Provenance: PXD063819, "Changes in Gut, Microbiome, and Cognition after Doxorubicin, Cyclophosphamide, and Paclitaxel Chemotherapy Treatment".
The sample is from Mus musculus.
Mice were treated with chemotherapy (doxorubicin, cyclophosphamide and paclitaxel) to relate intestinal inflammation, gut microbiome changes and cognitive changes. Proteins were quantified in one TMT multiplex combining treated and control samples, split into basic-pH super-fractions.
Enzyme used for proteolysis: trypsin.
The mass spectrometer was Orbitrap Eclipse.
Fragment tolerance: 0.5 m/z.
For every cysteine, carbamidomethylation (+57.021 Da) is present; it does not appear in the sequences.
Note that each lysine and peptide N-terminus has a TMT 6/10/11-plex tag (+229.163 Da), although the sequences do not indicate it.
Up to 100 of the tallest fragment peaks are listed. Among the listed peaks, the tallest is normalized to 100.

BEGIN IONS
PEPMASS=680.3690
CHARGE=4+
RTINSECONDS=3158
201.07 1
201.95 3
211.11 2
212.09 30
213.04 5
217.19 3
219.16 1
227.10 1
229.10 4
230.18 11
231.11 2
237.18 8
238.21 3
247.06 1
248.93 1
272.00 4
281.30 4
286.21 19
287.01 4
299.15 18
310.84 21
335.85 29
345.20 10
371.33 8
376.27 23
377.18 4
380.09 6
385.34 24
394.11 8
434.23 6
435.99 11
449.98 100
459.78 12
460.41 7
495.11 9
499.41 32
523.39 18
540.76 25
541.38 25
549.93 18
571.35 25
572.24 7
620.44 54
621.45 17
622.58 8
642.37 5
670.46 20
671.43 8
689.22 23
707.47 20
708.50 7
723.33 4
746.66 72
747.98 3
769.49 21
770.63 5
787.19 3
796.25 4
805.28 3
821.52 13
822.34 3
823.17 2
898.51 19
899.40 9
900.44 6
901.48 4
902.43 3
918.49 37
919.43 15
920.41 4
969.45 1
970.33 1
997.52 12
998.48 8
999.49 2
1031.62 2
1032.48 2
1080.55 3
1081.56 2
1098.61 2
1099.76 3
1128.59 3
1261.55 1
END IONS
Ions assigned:
| m/z | ion |
|---|---|
| 376.27 | y1 +K |
| 523.39 | y2 +F |
| 620.44 | y3 +P |
| 310.84 | y3(2+) |
| 707.47 | y4 +S |
| 821.52 | y5 +N |
| 918.49 | y6 +P |
| 459.78 | y6(2+) |
| 1031.62 | y7 +I |
| 1128.59 | y8 +P |
| 434.23 | b2 +GF |
| 571.35 | b3 +H |
| 286.21 | b3(2+) |
| 670.46 | b4 +V |
| 335.85 | b4(2+) |
| 769.49 | b5 +V |
| 385.34 | b5(2+) |
| 898.51 | b6 +E |
| 449.98 | b6(2+) |
| 499.41 | b7(2+) +V |
| 549.93 | b8(2+) +T |
| 689.22 | b10(2+) +YD |
| 746.66 | b11(2+) +D |
| 1080.55 | b8-H2O |
| 997.52 | b7 or b16-H2O(2+) |
| 377.18 | y1 isotope |
| 572.24 | b3 isotope |
| 621.45 | y3 isotope |
| 671.43 | b4 isotope |
| 708.50 | y4 isotope |
| 770.63 | b5 isotope |
| 822.34 | y5 isotope |
| 899.40 | b6 isotope |
| 919.43 | y6 isotope |
| 1032.48 | y7 isotope |
| 1081.56 | b8-H2O isotope |
Matches:
- GFHVVEVTYDDVPIPNSPFK | 0.99
Elemental formula: C122[13C]8H194N26[15N]2O35; Precursor error: -0.1 ppm; Share of listed intensity explained: 71%; Bonds covered: 17 of 19; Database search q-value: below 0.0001; Protein: Filamin-B (Flnb, Q80X90); Measured neutral mass: 2717.447 Da; Residues whose order the peaks leave open: G1-F2, Y9-D10